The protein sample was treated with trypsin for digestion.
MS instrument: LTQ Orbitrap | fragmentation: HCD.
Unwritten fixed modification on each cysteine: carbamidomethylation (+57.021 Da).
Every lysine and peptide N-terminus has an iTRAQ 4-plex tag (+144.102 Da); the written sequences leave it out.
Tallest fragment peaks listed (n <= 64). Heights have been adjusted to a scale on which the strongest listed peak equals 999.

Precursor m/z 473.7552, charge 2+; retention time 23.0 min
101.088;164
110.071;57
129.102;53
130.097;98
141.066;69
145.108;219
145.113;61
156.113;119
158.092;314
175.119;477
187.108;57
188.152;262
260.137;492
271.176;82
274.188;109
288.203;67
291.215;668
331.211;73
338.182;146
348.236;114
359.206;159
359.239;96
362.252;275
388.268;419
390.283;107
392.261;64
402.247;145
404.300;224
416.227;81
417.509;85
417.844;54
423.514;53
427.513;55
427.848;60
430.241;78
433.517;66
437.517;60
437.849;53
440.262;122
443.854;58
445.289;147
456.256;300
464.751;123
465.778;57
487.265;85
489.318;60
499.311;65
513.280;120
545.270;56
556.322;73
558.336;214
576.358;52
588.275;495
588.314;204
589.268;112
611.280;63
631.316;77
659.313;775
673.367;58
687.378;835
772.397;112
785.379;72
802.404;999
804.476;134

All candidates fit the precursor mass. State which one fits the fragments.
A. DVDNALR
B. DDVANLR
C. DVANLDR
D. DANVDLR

Answer: A
Matched ions (b and y): 10 for A, 8 for B, 7 for C and 6 for D.

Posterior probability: 90%
Labelled peaks: y6+ = 687.378, b5+ = 659.313, b4+ = 588.275, b1+ = 260.137, y1+ = 175.119, y1-NH3+ = 158.092, y4-NH3+ = 456.256, whole tag = 145.108, y5+ = 588.314, b2+ = 359.206, parent-H2O++ = 464.751, b6+ = 772.397, y3+ = 359.239, y2-NH3+ = 271.176, a5+ = 631.316, a2+ = 331.211, y2+ = 288.203